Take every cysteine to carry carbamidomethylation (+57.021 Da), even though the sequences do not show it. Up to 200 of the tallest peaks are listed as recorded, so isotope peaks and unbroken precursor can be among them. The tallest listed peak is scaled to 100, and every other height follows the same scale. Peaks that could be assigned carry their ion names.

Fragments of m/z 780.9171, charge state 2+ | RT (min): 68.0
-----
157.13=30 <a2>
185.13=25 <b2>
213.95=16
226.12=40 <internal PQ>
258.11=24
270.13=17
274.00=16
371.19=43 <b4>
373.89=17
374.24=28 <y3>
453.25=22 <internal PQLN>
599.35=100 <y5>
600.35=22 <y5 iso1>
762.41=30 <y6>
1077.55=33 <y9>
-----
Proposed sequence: LADAISEVYPQLNK
Confidence: fairly high, 90%
Next best: none
Matched intensity: 80% | Bonds covered: 6 of 13 | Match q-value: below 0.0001 | From protein: Cmp-binding-factor 1 (cbf1, A0A0H2ZNW3) | Location: 172-185 | Species: Streptococcus pneumoniae | Precursor neutral mass: 1559.820 Da

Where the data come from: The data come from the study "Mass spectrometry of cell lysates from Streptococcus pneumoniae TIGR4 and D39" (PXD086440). Organisms in this study: Streptococcus pneumoniae TIGR4 and Streptococcus pneumoniae D39. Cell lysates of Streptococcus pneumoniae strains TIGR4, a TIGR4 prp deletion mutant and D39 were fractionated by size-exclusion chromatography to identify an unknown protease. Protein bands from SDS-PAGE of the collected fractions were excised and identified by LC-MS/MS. Digest: trypsin. Measured on Q Exactive HF.